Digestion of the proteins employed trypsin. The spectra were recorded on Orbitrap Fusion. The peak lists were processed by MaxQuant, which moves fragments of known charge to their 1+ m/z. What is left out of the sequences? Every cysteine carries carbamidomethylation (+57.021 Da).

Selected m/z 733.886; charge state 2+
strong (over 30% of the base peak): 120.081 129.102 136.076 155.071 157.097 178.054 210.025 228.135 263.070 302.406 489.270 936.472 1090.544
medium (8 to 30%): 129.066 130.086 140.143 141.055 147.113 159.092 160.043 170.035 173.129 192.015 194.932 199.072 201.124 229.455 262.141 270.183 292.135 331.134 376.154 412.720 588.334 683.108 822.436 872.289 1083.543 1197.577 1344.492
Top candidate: GVLNFNSFVGGLDK
Reliability: very strong, 99%
Mods: none
Cleavages seen: 9 of 13
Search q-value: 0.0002
Order taken from the database: G1-V2, S7-F8, G10-L12
Matched peaks: 147.113 -> y1, 262.141 -> y2, 489.270 -> y5, 588.334 -> y6, 822.436 -> y8, 936.472 -> y9, 1083.543 -> y10, 1197.577 -> y11, 157.097 -> b2, 270.183 -> b3, 130.086 -> y1-NH3, 129.102 -> a2, 228.135 -> internal LN, 120.081 -> Imm-F